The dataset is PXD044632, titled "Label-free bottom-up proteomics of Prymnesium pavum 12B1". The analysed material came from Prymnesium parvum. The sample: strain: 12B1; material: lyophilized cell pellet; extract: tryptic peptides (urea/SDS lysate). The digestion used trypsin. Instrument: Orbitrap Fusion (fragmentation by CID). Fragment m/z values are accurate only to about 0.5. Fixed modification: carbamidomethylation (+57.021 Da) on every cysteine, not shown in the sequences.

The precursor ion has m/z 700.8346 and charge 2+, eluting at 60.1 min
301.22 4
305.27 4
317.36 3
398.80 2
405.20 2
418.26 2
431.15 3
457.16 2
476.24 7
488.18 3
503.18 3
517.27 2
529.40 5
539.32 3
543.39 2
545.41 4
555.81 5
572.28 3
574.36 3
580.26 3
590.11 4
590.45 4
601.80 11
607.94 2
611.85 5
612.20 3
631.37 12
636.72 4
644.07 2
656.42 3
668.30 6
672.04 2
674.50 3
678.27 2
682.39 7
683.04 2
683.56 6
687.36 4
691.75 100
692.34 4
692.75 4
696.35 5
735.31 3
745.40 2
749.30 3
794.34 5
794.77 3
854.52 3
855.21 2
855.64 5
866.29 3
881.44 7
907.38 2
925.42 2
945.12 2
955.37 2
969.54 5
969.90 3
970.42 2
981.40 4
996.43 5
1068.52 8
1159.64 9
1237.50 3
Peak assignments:
317.36	y3
574.36	y5
631.37	y6
794.34	y7
881.44	y8
996.43	y9
1159.64	y10
580.26	y10++
405.20	b3
503.18	b4-NH3
1237.50	b11-NH3
691.75	parent-H2O++
Sequence: QIYDSYGEQGLK
Probability correct: 0.99
Calculated mass: 1399.6620 Da | Intensity explained: 45% | Bond coverage: 7 of 11 | Protein's organism: Prymnesium parvum | Residues whose order the peaks leave open: Q1-I2, E8-Q9, G10-K12